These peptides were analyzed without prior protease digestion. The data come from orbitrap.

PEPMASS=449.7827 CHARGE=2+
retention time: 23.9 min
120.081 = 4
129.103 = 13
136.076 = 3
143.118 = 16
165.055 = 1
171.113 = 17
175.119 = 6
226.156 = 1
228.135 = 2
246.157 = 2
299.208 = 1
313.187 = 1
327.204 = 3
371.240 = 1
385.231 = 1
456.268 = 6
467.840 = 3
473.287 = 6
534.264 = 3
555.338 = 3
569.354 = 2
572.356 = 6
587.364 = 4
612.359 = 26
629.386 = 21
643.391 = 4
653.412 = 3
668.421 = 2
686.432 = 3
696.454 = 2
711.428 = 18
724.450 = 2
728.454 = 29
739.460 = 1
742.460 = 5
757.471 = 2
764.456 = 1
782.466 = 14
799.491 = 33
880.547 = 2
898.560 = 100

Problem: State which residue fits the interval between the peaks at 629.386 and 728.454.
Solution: It works out to 99.068, which fits valine (V) (residue mass 99.068).

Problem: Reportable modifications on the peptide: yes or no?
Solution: No, there is none to report.

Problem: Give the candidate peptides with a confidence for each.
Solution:
* VAVGVARAR (confidence 0.99)

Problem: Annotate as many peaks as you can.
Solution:
ion	m/z
a2	143.12
b2	171.11
y1	175.12
int(AVG)	228.14
y2	246.16
a4	299.21
b4	327.20
y3-17	385.23
y4-17	456.27
y5-17	555.34
y6-17	612.36
y6	629.39
b7	653.41
a8	696.45
y7-17	711.43
b8	724.45
y7	728.45
y8-17	782.47
y8	799.49
precursor	898.56